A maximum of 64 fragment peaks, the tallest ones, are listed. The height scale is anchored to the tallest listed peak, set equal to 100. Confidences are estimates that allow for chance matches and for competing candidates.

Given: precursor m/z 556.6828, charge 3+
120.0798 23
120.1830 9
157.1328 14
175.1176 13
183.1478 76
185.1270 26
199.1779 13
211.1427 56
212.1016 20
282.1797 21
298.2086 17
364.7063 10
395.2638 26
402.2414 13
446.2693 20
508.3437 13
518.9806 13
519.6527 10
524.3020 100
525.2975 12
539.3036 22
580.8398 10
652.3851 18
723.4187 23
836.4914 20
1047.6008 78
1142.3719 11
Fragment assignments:
175.1176  y1 +R
402.2414  y3 +LN
539.3036  y4 +H
652.3851  y5 +I
723.4187  y6 +A
836.4914  y7 +L
1047.6008  y9 +PN
524.3020  y9(2+)
580.8398  y10(2+) +I
518.9806  y14(3+)
211.1427  b2 +LP
395.2638  b4 +IA
508.3437  b5 +I
183.1478  a2
157.1328  int. IA-CO
185.1270  int. IA
212.1016  int. PN
282.1797  int. PIA
298.2086  int. IAI
Candidates:
#1 LPIAIIPNLAIHLNR [firm]
Modified residues: none | Chemical formula: C78H134N22O18 | Calculated monoisotopic mass: 1667.0246 Da | Precursor mass error: +1.2 ppm | Bonds covered: 11 of 14 | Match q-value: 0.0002

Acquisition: The proteins underwent trypsin digestion. Tandem mass spectra were obtained on Orbitrap Exploris 480 by means of HCD fragmentation.